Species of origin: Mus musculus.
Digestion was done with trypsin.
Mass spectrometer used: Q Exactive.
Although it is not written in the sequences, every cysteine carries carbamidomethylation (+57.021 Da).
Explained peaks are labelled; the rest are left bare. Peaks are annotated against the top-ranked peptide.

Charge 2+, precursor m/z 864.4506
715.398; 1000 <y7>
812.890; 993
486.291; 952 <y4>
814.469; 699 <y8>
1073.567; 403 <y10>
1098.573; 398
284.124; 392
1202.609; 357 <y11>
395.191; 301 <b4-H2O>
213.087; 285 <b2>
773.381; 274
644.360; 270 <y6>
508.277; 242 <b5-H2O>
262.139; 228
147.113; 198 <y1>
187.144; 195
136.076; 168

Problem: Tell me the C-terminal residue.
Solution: Lysine [K].

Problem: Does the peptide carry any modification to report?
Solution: No.

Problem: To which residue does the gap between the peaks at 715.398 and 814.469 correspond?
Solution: Difference 99.071, in line with valine (V) (residue mass 99.068).

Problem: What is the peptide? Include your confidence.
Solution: DPVTLECVVAGTPELK
How sure: 0.99
Next best: nothing close

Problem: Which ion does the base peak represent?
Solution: m/z 715.398 is y7: the last 7 residues (AGTPELK), charge 1+.

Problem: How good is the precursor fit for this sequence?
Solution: By calculation the m/z is 864.4478, which means an error of +3.2 ppm.